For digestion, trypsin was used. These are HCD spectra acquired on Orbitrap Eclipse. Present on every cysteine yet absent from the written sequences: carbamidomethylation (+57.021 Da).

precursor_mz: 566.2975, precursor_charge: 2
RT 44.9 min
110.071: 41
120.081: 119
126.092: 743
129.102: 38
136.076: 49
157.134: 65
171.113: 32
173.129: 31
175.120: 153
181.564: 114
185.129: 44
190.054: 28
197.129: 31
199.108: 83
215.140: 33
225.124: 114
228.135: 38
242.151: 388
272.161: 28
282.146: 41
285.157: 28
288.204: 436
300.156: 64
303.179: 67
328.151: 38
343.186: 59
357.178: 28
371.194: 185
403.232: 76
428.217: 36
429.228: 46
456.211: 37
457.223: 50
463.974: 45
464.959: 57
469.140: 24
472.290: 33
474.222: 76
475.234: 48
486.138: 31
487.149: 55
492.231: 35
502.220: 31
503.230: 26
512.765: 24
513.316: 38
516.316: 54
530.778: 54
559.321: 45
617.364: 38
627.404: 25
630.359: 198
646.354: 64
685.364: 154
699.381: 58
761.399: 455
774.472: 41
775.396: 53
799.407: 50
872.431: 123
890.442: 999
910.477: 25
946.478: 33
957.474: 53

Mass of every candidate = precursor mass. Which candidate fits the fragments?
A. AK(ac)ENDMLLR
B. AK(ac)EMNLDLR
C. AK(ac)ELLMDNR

The answer is AK(ac)EMNLDLR, option B. Number of matched b and y ions: 8 for A, 11 for B and 7 for C.

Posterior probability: 0.99
Fragment annotation: y7 at 890.442 | immonium K(ac)-NH3 at 126.092 | y6 at 761.399 | y2 at 288.204 | b2 at 242.151 | y5 at 630.359 | b3 at 371.194 | y1 at 175.120 | y7-H2O at 872.431 | b2-NH3 at 225.124 | y3 at 403.232 | internal-K(ac)E at 300.156 | y4 at 516.316 | y8++ at 530.778 | b8 at 957.474 | internal-K(ac)E-H2O at 282.146 | internal-NL at 228.135 | internal-K(ac)E-CO at 272.161